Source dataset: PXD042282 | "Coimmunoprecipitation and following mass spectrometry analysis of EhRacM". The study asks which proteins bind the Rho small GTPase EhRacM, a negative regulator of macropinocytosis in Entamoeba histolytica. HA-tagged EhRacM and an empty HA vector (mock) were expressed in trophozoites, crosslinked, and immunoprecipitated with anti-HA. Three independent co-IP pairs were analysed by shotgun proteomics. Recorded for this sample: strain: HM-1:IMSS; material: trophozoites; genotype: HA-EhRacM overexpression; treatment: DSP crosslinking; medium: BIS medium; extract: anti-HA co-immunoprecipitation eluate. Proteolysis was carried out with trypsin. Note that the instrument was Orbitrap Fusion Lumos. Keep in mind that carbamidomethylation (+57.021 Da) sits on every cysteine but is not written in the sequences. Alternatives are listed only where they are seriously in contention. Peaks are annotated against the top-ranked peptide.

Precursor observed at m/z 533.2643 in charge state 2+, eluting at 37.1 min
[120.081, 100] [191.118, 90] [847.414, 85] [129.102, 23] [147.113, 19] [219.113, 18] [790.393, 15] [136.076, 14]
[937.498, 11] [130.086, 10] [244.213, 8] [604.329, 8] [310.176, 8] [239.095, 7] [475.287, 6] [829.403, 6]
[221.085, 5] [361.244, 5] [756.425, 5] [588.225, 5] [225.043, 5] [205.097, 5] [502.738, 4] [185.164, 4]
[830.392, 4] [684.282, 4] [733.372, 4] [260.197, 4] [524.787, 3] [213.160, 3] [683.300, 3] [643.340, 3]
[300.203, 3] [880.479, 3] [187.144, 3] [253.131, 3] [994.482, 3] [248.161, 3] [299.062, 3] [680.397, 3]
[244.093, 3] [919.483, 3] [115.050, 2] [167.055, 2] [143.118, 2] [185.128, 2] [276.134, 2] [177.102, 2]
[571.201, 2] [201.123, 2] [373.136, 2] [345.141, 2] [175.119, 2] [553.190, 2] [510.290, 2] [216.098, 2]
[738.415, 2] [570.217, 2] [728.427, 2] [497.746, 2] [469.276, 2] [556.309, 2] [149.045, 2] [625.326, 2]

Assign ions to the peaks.
internal GG 115.05
immonium F 120.08
y1-H2O 129.10
y1-NH3 130.09
y1 147.11
internal FG-CO 177.10
a2 191.12
internal FG 205.10
internal NT 216.10
b2 219.11
internal EN 244.09
y2 260.20
b3 276.13
internal ENT 345.14
y3 361.24
internal EEN 373.14
y4 475.29
y9²⁺ 497.75
y5 604.33
y6 733.37
y7 790.39
y8-H2O 829.40
y8-NH3 830.39
y8 847.41
y9 994.48

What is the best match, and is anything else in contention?
AFGGEENTLK
Match confidence: 99%
Another precursor seems to contribute: KGAEGISIYK (2+), giving y2 310.18, y4 510.29, b6 556.31, b7 643.34, y6 680.40, b8 756.43, y8 880.48, b9 919.48, y9 937.50